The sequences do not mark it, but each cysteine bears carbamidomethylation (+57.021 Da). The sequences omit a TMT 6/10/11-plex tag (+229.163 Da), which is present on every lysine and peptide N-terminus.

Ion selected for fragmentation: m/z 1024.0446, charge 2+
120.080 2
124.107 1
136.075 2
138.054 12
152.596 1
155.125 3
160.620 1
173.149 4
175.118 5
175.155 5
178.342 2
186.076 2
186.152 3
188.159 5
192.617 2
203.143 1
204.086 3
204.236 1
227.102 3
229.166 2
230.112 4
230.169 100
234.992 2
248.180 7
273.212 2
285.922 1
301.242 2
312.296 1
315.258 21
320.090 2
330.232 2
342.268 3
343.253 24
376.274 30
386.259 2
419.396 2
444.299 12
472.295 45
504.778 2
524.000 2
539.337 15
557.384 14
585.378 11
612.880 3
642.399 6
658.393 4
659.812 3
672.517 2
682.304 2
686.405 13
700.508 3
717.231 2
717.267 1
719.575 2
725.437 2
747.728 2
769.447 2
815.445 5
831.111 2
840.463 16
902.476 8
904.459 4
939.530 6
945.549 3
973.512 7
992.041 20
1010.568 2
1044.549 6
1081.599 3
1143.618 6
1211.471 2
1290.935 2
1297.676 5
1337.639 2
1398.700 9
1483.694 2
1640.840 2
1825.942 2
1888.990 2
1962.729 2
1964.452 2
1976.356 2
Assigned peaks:
  230.17 cleaved tag
  472.30 b2+
  376.27 y1+
  343.25 b1+
  315.26 a1+
  992.04 precursor-CH4SO++
  840.46 b6-CH4SO+
  539.34 y2+
  557.38 a3+
  686.41 y3+
  444.30 a2+
  585.38 b3+
  1398.70 y11-CH4SO+
  902.48 y5+
  973.51 y6+
  642.40 b4+
  1044.55 y7+
  939.53 b7-CH4SO+
  1143.62 y8+
  815.45 y4+
  1297.68 b11-CH4SO+
  230.11 internal-AAS
  904.46 b6+
  1081.60 b9-CH4SO+
  1010.57 b8-CH4SO+
  725.44 b5-CH4SO+
  120.08 F immonium
  320.09 internal-GM[+15.9949]D
  136.08 Y immonium
Match: IEIGM[+15.9949]DVAASEFYK
How sure: 99%
Other contenders: none close
Formula: C87[13C]8H149N17[15N]2O28S
Monoisotopic mass: 2046.0749 Da
Measured neutral mass: 2046.075 Da
Residues the ladder does not order: M5-D6

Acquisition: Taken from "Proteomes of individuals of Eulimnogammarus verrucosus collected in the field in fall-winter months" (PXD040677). The sample: organism: Eulimnogammarus verrucosus; material: whole body; setting: lake littoral, field collected. For digestion, trypsin was used. Acquisition instrument: Q Exactive HF. Fragment peaks have been charge-reduced to 1+ wherever their charge could be determined.